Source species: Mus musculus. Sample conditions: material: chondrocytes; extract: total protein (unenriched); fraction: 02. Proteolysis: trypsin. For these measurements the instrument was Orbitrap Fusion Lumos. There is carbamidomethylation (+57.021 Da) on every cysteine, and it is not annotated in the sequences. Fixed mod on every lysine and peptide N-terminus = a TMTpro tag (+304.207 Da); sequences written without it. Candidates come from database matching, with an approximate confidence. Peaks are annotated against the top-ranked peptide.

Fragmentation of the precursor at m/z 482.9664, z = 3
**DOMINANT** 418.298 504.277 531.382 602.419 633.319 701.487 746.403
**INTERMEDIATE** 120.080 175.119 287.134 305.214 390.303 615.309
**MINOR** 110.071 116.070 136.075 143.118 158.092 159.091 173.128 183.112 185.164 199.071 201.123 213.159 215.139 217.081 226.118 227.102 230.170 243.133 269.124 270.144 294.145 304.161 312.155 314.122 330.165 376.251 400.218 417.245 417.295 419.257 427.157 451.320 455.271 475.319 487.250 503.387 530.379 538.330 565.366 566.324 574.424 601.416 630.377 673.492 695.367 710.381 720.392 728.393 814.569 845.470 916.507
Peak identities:
* 175.119 = y1
* 304.161 = y2
* 417.245 = y3
* 504.277 = y4
* 633.319 = y5
* 746.403 = y6
* 845.470 = y7
* 916.507 = y8
* 418.298 = b1
* 531.382 = b2
* 602.419 = b3
* 701.487 = b4
* 814.569 = b5
* 158.092 = y1-NH3
* 287.134 = y2-NH3
* 400.218 = y3-NH3
* 487.250 = y4-NH3
* 615.309 = y5-H2O
* 728.393 = y6-H2O
* 390.303 = a1
* 503.387 = a2
* 574.424 = a3
* 673.492 = a4
* 173.128 = internal SI-CO
* 183.112 = internal SI-H2O
* 185.164 = internal VL-CO
* 199.071 = internal ES-H2O
* 201.123 = internal SI
* 213.159 = internal VL
* 215.139 = internal LE-CO
* 217.081 = internal ES
* 243.133 = internal LE
* 312.155 = internal LES-H2O
* 330.165 = internal LES
* 305.214 = cleaved tag
Proposed peptides:
#1 LIAVLESIER - confident, 99%
Elemental formula: C59[13C]7H116N14[15N]2O19; Calculated mass: 1445.8778 Da; Mass error: -0.3 ppm; Backbone bonds with an ion: 9 of 9; Taxon: Mus musculus; Observed mass: 1445.877 Da; Order not fixed by the main ion series: none